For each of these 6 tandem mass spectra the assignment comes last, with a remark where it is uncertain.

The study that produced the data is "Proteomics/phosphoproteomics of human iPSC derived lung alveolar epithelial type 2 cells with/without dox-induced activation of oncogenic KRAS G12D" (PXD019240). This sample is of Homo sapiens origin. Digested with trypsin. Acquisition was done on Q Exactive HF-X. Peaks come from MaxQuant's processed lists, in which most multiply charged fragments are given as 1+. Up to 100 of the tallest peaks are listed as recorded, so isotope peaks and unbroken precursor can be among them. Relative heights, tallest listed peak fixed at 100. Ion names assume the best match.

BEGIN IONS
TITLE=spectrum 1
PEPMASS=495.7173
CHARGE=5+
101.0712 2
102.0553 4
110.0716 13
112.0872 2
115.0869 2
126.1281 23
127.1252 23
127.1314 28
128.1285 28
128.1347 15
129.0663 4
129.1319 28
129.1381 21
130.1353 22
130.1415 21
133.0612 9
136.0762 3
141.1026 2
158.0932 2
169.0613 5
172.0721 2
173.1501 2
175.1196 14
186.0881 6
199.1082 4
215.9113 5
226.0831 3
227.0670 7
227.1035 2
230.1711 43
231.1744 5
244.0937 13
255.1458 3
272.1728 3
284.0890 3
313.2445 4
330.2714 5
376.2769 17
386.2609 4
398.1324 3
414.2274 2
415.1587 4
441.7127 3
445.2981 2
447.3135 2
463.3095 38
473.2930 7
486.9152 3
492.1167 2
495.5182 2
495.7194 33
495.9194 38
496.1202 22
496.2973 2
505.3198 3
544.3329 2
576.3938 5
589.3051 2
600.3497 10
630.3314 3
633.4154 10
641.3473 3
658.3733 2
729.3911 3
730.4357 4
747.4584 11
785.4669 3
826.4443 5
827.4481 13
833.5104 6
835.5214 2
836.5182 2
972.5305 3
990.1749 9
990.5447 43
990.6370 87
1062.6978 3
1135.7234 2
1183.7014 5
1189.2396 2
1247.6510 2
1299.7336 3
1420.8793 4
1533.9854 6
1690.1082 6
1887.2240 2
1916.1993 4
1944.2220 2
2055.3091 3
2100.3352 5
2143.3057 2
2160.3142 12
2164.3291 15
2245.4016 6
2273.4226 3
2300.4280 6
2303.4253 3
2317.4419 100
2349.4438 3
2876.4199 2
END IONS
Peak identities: -
Best match: unassigned

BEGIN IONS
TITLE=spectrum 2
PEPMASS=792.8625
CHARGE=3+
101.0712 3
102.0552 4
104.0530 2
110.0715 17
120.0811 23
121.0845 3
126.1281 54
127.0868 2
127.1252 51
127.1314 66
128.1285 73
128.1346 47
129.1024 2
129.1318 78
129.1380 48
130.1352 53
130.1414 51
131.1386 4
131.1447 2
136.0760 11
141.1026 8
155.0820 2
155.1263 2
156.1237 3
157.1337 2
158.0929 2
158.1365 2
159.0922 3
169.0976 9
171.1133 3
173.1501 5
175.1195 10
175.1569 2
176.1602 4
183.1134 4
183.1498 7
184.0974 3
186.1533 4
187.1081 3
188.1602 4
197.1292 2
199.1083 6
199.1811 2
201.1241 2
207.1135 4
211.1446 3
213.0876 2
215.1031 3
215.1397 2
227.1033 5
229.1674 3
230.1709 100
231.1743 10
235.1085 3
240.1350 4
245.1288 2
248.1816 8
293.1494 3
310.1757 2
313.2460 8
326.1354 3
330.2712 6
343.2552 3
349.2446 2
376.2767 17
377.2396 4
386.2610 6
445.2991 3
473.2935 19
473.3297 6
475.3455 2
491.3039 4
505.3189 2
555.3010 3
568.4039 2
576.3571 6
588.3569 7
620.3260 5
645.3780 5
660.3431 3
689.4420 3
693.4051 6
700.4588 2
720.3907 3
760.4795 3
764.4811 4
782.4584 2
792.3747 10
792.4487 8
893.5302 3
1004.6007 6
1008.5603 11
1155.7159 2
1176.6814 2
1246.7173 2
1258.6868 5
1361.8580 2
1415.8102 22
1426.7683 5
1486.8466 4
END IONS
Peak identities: -
Best match: unassigned

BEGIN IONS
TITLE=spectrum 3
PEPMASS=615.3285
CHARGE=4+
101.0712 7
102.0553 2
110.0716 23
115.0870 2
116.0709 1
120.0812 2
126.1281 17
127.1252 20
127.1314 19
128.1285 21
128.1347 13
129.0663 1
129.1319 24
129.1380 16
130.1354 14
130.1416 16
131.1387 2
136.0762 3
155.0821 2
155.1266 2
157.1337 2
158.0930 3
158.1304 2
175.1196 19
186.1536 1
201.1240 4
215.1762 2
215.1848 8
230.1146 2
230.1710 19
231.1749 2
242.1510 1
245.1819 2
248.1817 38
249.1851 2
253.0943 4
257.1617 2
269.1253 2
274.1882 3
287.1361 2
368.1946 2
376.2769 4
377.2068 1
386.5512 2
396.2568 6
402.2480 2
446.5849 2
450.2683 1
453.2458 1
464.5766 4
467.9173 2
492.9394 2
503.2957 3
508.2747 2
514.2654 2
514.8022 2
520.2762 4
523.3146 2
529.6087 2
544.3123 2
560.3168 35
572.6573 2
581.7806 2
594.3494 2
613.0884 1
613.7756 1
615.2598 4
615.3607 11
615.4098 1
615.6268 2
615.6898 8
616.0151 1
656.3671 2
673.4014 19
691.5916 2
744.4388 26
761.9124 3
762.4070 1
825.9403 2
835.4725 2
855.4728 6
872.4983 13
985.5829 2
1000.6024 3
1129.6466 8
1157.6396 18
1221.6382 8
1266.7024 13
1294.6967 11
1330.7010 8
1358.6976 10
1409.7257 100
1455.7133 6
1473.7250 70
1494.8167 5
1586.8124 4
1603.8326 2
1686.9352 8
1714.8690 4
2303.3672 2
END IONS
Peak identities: -
Best match: unassigned

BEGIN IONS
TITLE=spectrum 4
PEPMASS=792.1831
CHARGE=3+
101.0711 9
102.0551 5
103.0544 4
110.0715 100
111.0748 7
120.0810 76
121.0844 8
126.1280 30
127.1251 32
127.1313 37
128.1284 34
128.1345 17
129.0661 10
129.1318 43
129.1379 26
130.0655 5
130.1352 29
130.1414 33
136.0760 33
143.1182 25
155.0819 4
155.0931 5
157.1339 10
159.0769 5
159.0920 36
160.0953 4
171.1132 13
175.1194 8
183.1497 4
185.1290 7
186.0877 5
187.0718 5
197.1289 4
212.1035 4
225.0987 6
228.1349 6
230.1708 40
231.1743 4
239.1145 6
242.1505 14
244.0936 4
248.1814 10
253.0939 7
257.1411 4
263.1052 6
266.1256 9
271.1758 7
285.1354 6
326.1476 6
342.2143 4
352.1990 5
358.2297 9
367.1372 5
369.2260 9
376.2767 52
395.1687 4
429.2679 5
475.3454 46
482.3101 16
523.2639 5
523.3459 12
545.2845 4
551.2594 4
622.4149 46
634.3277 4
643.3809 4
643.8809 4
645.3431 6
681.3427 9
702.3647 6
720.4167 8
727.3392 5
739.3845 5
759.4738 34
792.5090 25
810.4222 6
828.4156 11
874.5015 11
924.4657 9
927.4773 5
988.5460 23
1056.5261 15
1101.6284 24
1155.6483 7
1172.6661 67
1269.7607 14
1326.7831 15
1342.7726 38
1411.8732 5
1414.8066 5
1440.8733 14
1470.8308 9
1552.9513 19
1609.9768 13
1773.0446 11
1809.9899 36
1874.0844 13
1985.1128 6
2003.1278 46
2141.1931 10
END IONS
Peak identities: -
Best match: unidentified

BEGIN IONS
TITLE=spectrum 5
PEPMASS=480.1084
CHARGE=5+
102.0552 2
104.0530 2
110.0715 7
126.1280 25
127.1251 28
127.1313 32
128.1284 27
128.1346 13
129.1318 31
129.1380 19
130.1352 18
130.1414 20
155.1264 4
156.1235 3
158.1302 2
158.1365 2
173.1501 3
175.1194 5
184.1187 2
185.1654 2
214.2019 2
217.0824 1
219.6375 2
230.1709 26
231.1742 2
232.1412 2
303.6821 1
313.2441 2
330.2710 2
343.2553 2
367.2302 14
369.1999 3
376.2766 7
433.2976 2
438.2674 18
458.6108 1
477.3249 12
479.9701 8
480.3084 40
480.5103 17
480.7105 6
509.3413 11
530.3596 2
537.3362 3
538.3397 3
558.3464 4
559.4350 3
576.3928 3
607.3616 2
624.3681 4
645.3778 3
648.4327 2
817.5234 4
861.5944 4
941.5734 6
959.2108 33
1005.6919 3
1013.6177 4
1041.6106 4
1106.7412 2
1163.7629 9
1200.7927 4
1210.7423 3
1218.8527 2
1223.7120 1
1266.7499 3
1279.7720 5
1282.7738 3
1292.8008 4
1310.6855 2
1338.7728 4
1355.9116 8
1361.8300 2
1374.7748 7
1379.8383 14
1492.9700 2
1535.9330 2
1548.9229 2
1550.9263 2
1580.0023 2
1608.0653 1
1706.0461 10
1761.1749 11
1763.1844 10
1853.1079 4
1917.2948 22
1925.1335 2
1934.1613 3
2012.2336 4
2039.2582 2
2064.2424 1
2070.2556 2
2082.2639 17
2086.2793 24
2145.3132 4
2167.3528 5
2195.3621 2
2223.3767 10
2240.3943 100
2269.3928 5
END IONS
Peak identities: -
Best match: unidentified

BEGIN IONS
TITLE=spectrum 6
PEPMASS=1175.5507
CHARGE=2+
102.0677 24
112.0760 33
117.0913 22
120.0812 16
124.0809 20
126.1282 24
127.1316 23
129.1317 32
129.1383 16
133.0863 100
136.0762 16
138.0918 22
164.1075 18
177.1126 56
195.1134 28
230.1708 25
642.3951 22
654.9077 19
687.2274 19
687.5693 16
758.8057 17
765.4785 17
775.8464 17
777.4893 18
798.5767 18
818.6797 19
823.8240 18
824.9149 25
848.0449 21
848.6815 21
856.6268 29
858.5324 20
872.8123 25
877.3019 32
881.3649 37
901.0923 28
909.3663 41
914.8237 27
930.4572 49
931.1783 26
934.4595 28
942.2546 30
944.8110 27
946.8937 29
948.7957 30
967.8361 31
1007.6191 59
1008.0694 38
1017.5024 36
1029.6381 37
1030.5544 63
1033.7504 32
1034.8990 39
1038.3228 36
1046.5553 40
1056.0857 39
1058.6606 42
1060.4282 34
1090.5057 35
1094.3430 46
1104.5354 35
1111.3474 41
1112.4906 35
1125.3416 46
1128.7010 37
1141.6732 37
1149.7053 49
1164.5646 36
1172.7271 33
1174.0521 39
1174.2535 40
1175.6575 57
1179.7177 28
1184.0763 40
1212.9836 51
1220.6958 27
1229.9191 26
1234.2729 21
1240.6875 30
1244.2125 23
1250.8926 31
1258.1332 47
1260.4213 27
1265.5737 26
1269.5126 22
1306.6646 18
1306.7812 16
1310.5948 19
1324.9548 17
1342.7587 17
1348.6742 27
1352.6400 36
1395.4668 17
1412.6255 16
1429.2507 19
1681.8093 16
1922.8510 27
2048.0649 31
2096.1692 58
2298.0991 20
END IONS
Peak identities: 126.1282 reporter; 127.1316 reporter; 129.1317 reporter; 129.1383 reporter; 230.1708 intact tag; 930.4572 b8; 946.8937 y19-H2O^2; 1017.5024 b9; 1104.5354 b10
Best match: [TMT6plex]-IPGSSDGSSSRGPEEEETGSR
Match confidence: 0.35